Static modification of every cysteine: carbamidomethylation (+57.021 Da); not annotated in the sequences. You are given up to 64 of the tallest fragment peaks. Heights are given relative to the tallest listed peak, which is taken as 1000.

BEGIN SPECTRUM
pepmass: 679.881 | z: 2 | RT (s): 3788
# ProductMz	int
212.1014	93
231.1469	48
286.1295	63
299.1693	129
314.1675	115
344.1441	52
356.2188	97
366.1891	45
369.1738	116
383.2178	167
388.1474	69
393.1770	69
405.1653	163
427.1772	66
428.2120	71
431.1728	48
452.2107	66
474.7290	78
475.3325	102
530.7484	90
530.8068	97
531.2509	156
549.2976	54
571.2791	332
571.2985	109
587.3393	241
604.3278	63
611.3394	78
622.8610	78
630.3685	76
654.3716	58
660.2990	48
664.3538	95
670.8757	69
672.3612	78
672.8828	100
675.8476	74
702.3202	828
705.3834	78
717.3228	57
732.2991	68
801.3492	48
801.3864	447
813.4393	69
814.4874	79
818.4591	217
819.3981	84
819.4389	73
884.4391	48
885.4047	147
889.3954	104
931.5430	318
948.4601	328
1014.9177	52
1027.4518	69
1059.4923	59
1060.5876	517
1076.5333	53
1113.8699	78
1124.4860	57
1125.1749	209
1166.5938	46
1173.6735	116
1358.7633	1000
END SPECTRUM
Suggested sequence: NALEIIDDVTKK, 0.99
Chemical formula: C59H103N15O21
Theoretical neutral mass: 1357.7453 Da
Intensity explained: 26%
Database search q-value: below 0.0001
Protein: Muramoyltetrapeptide carboxypeptidase (SAMN05444388_101733, A0A1M5H888)
Location: 282-293
Residues whose order the peaks leave open: V9-K12
Assigned peaks: b3 = 299.1693, internal IDD = 344.1441, internal LEI = 356.2188, b4 = 428.2120, y4 = 475.3325, y9 2+ = 530.8068, y10 2+ = 587.3393, y11 2+ = 622.8610, b6 = 654.3716, precursor-H2O 2+ = 670.8757, y6 = 705.3834, y7 = 818.4591, b8 = 884.4391, y8 = 931.5430, y9 = 1060.5876, y10 = 1173.6735

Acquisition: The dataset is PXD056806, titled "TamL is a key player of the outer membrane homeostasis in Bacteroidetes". Sample from Flavobacterium johnsoniae. Proteins were cut into peptides with trypsin. The spectra were recorded on timsTOF Pro.